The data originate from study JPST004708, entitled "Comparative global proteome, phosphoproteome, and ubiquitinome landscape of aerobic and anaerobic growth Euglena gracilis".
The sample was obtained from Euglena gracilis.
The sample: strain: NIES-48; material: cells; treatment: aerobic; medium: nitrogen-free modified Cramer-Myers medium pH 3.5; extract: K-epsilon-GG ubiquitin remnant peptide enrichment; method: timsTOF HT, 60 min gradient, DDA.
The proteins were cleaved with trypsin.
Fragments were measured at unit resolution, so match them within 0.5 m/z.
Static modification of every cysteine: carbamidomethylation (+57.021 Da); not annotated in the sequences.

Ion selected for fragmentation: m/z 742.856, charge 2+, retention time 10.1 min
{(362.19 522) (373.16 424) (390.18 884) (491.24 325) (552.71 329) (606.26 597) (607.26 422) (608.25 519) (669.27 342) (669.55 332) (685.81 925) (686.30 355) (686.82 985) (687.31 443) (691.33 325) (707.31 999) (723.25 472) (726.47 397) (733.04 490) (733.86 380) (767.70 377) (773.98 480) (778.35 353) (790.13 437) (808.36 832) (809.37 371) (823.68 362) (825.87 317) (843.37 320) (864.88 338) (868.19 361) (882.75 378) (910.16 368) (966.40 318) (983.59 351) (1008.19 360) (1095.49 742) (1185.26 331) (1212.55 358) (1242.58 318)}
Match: K(+114.04)FTDATVQADM(+15.99)K
How sure: very high, 99%
Could also be: none
Modifications: a diglycine remnant of ubiquitin on K1 and oxidation on M11 | Calculated monoisotopic mass: 1483.6977 Da | Backbone bonds with an ion: 7 of 11 | Precursor neutral mass: 1483.697 Da
What each peak is:
* 707.31 = y6
* 390.18 = b2
* 808.36 = y7
* 1095.49 = y10
* 606.26 = b4
* 362.19 = a2
* 608.25 = y5
* 373.16 = b2-NH3
* 809.37 = y7 iso1
* 778.35 = b6
* 491.24 = b3
* 1242.58 = y11